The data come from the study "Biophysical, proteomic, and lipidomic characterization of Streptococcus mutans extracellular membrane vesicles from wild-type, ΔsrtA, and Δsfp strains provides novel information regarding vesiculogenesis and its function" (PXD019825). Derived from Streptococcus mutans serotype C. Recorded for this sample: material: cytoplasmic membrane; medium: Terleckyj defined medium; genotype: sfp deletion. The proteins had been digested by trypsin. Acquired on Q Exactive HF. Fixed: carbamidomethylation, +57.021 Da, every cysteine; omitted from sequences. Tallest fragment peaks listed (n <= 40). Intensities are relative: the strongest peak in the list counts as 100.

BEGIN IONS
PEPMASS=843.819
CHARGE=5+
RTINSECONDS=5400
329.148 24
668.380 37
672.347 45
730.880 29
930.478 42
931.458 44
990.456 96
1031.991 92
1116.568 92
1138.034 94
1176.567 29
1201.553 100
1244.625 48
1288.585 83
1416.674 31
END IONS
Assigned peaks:
990.456 → y8
1201.553 → y10
1288.585 → y11
1416.674 → y12
1031.991 → y18^2
1138.034 → y20^2
668.380 → b7
930.478 → b9
1116.568 → b11
1244.625 → b12
672.347 → b13^2
Likeliest peptide: RALAQAGFDSVQVVEAQAVPDPDFSTVKSPNPENQEAFR
Reliability: 90%
Theoretical neutral mass: 4214.0669 Da | Explained intensity: 86% | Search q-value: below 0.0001 | Taxon: Streptococcus mutans | Measured neutral mass: 4214.059 Da